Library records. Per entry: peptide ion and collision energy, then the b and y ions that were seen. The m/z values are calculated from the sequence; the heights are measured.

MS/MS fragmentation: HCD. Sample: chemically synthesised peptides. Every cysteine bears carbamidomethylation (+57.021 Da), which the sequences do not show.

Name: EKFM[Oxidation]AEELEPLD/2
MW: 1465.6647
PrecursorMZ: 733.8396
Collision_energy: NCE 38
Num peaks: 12
134.045 3 y1
247.129 43 y2
258.145 6 b2
344.182 100 y3
405.213 8 b3
441.189 1 b7++
552.249 5 b4
623.286 6 b5
752.328 6 b6
881.371 12 b7
994.455 8 b8
1123.498 8 b9

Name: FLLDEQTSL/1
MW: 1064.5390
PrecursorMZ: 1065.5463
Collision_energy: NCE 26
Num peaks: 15
132.102 1 y1
219.134 7 y2
261.160 46 b2
320.182 8 y3
374.244 15 b3
448.240 42 y4
489.271 47 b4
577.283 15 y5
618.313 57 b5
692.310 13 y6
746.372 100 b6
805.394 31 y7
847.420 94 b7
918.478 3 y8
934.452 36 b8

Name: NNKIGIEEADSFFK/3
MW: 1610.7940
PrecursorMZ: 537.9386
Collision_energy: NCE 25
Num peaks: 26
147.113 18 y1
294.181 22 y2
320.692 4 b6++
357.188 41 b3
357.676 8 y6++
385.214 11 b7++
441.250 15 y3
449.735 14 b8++
470.272 34 b4
485.254 2 b9++
486.719 8 y8++
527.294 30 b5
528.282 48 y4
543.261 6 y9++
586.283 5 b11++
628.314 27 y11++
640.378 64 b6
643.309 79 y5
714.346 100 y6
749.383 9 y13++
769.420 40 b7
843.388 83 y7
898.463 18 b8
972.431 34 y8
1085.515 3 y9
1142.536 6 y10

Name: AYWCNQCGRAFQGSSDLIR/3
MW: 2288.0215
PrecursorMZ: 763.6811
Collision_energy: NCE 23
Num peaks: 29
175.119 4 y1
235.108 20 b2
401.287 6 y3
421.187 16 b3
511.767 4 y9++
581.218 6 b4
598.740 9 b9++
603.346 4 y5
625.336 6 y11++
634.258 16 b10++
653.847 24 y12++
690.378 6 y6
695.261 3 b5
707.793 9 b11++
733.862 37 y13++
747.400 40 y7
771.822 13 b12++
797.891 23 y14++
800.333 3 b13++
823.319 4 b6
854.913 69 y15++
875.458 26 y8
934.928 100 y16++
983.350 1 b7
1022.527 7 y9
1027.968 79 y17++
1093.564 4 y10
1196.472 1 b9
1414.578 3 b11

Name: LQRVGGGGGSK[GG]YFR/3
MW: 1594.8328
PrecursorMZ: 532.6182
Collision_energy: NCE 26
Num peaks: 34
175.119 21 y1
242.150 10 b2
322.187 30 y2
334.696 2 b7++
363.206 5 b8++
364.198 21 y4++
391.717 7 b9++
398.251 10 b3
407.714 31 y5++
435.233 5 b10++
436.225 27 y6++
464.735 20 y7++
485.251 73 y3
493.246 14 y8++
497.319 8 b4
521.757 9 y9++
550.268 9 y10++
554.341 6 b5
556.302 21 b11++
599.802 7 y11++
611.362 9 b6
637.834 13 b12++
668.384 19 b7
677.852 58 y12++
711.368 9 b13++
725.405 27 b8
727.389 29 y4
741.882 100 y13++
782.427 28 b9
814.421 16 y5
869.459 16 b10
871.442 11 y6
928.464 4 y7
1099.528 3 y10

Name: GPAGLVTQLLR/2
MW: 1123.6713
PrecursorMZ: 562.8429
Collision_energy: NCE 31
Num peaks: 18
155.081 36 b2
175.119 11 y1
226.119 24 b3
283.140 15 b4
288.203 6 y2
396.224 25 b5
401.287 7 y3
495.293 12 b6
529.346 12 y4
534.332 11 y10++
596.340 2 b7
630.393 77 y5
724.399 1 b8
729.462 100 y6
837.483 1 b9
842.546 26 y7
899.567 72 y8
970.604 48 y9

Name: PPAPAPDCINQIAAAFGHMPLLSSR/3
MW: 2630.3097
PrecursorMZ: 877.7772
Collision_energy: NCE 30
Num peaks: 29
175.119 11 y1
195.113 11 b2
266.150 28 b3
349.183 14 y3
434.240 33 b5
462.267 3 y4
470.755 11 y8++
499.266 3 y9++
572.800 3 y10++
608.319 11 y11++
643.837 11 y12++
646.320 17 b7
672.404 100 y6
679.356 11 y13++
803.444 36 y7
806.350 22 b8
914.944 11 b18++
919.434 25 b9
940.503 22 y8
980.464 11 b19++
997.525 47 y9
1033.477 17 b10
1144.593 39 y10
1161.536 31 b11
1183.591 14 y22++
1215.630 22 y11
1274.620 6 b12
1286.667 19 y12
1357.704 31 y13

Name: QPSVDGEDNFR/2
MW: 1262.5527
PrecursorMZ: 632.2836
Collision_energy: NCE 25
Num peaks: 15
175.119 7 y1
226.119 2 b2
313.151 1 b3
322.187 6 y2
426.678 1 y7++
436.230 11 y3
476.212 4 y8++
519.728 6 y9++
551.257 21 y4
568.254 9 y10++
680.300 8 y5
737.321 62 y6
852.348 100 y7
951.417 5 y8
1038.449 17 y9

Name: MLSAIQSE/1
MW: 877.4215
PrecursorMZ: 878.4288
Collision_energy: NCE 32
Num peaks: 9
148.060 19 y1
235.092 10 y2
245.132 62 b2
332.164 39 b3
363.151 32 y3
403.201 100 b4
476.235 7 y4
516.285 24 b5
644.344 7 b6

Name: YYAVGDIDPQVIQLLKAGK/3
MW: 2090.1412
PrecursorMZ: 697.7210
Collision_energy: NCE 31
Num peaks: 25
147.113 12 y1
204.134 12 y2
275.171 25 y3
327.134 100 b2
398.171 70 b3
403.266 22 y4
435.792 2 y8++
497.239 5 b4
516.350 11 y5
597.882 84 y11++
629.434 12 y6
655.396 18 y12++
711.938 11 y13++
757.493 19 y7
769.451 6 y14++
797.962 55 y15++
847.496 21 y16++
870.577 32 y8
883.015 32 y17++
897.399 4 b8
964.546 4 y18++
969.646 12 y9
1097.704 5 y10
1194.757 53 y11
1309.784 14 y12

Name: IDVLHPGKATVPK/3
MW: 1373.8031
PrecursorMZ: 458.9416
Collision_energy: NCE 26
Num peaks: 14
147.113 4 y1
229.118 21 b2
244.166 25 y2
328.187 4 b3
399.248 14 y8++
467.777 18 y9++
515.319 2 y5
524.319 12 y10++
573.853 46 y11++
578.330 2 b5
631.367 100 y12++
700.435 1 y7
797.488 17 y8
934.547 1 y9